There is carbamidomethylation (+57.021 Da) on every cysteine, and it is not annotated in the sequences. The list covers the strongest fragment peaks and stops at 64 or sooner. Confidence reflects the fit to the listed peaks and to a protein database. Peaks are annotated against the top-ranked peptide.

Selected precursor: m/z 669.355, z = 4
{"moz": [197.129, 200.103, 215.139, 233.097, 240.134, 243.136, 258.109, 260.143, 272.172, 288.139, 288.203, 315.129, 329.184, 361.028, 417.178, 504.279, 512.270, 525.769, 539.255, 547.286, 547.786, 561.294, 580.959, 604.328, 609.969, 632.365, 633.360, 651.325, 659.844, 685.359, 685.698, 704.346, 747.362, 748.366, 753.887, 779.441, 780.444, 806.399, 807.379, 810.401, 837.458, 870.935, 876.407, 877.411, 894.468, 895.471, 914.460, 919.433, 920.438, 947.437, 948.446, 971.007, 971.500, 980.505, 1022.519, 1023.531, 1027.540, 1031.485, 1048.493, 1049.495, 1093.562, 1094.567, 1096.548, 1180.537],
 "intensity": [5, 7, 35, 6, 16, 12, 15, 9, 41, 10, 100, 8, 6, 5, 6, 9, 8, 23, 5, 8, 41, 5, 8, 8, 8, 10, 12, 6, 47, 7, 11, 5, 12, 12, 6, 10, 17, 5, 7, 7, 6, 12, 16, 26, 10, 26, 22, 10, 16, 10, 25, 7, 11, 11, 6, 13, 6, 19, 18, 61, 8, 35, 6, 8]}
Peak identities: y2 = 288.203, y8++ = 525.769, y15++ = 914.460, b2-H2O = 240.134, y14++ = 870.935, y17+++ M+1 = 685.698, y16++ M+1 = 971.500, y15+++ = 609.969, y14+++ = 580.959, y16++ = 971.007, y17+++ = 685.359, y17++ = 1027.540, y12++ = 753.887, y11++ = 704.346
Match: EKYTVLISPHVNKDARDQYEIR, probable, 90%
PTMs: none; Molecular formula: C118H188N34O37; Calculated mass: 2673.3875 Da; Share of listed intensity explained: 25%; Bond coverage: 8 of 21
Likely interfering peptide: GVMTAEDAAESVR (2+), giving b3 = 288.139, y5 = 561.294, y7 = 747.362, y8 = 876.407, y9 = 947.437, y10 = 1048.493

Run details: Digestion enzyme: trypsin. Instrument: Q Exactive HF-X (fragmentation by HCD).